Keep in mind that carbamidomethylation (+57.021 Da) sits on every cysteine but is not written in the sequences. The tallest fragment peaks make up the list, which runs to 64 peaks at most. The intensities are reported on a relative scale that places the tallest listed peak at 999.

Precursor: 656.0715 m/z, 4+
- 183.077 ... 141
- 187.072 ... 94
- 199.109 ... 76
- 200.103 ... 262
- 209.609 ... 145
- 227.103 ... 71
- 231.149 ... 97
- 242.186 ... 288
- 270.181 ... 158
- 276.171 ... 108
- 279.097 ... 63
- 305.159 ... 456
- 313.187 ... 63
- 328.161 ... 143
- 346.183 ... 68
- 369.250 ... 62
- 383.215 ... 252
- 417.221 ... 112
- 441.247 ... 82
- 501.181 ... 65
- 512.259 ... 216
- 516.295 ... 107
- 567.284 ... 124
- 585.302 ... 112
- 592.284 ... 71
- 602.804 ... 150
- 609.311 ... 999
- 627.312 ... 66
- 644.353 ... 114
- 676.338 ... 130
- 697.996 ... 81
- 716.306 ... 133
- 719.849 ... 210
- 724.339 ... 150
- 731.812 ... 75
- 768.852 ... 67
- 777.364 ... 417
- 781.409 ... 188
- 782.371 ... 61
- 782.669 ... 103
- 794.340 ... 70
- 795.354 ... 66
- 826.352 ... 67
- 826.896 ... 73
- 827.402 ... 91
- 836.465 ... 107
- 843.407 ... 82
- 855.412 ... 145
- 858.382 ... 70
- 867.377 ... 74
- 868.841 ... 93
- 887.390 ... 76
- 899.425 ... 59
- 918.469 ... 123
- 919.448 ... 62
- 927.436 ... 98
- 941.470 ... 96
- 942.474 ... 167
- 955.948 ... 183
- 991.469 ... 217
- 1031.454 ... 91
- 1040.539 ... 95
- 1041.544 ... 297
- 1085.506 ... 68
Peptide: AQQLAQAGGSGVDSFASQHHQVAGGGR
Confidence: 99%
Also possible: n/a
Mods: none
Theoretical neutral mass: 2620.2491 Da
Matched intensity: 38%
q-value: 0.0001
Organism: Toxoplasma gondii
Neutral mass: 2620.257 Da
Matched peaks:
- 183.077 ... 141 [b2-17]
- 187.072 ... 94 [?]
- 199.109 ... 76 [?]
- 200.103 ... 262 [b2]
- 209.609 ... 145 [?]
- 227.103 ... 71 [?]
- 231.149 ... 97 [?]
- 242.186 ... 288 [?]
- 270.181 ... 158 [?]
- 276.171 ... 108 [?]
- 279.097 ... 63 [?]
- 305.159 ... 456 [?]
- 313.187 ... 63 [internal QLA]
- 328.161 ... 143 [b3]
- 346.183 ... 68 [y4]
- 369.250 ... 62 [?]
- 383.215 ... 252 [?]
- 417.221 ... 112 [y5]
- 441.247 ... 82 [b4]
- 501.181 ... 65 [?]
- 512.259 ... 216 [?]
- 516.295 ... 107 [y6]
- 567.284 ... 124 [y11(2+)]
- 585.302 ... 112 [?]
- 592.284 ... 71 [?]
- 602.804 ... 150 [y12(2+)]
- 609.311 ... 999 [?]
- 627.312 ... 66 [y7-17]
- 644.353 ... 114 [y7]
- 676.338 ... 130 [y13(2+)]
- 697.996 ... 81 [?]
- 716.306 ... 133 [?]
- 719.849 ... 210 [y14(2+)]
- 724.339 ... 150 [?]
- 731.812 ... 75 [?]
- 768.852 ... 67 [y15-17(2+)]
- 777.364 ... 417 [y15(2+)]
- 781.409 ... 188 [y8]
- 782.371 ... 61 [?]
- 782.669 ... 103 [?]
- 794.340 ... 70 [?]
- 795.354 ... 66 [?]
- 826.352 ... 67 [?]
- 826.896 ... 73 [y16(2+)]
- 827.402 ... 91 [y16(2+) 13C]
- 836.465 ... 107 [?]
- 843.407 ... 82 [?]
- 855.412 ... 145 [y17(2+)]
- 858.382 ... 70 [?]
- 867.377 ... 74 [?]
- 868.841 ... 93 [?]
- 887.390 ... 76 [?]
- 899.425 ... 59 [?]
- 918.469 ... 123 [y9]
- 919.448 ... 62 [?]
- 927.436 ... 98 [y19(2+)]
- 941.470 ... 96 [?]
- 942.474 ... 167 [?]
- 955.948 ... 183 [y20(2+)]
- 991.469 ... 217 [y21(2+)]
- 1031.454 ... 91 [?]
- 1040.539 ... 95 [?]
- 1041.544 ... 297 [?]
- 1085.506 ... 68 [?]

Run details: In terms of species, the sample is from Toxoplasma gondii GT1. Conditions of this sample: material: tachyzoites. The protease here was trypsin. Note that the instrument was Q Exactive.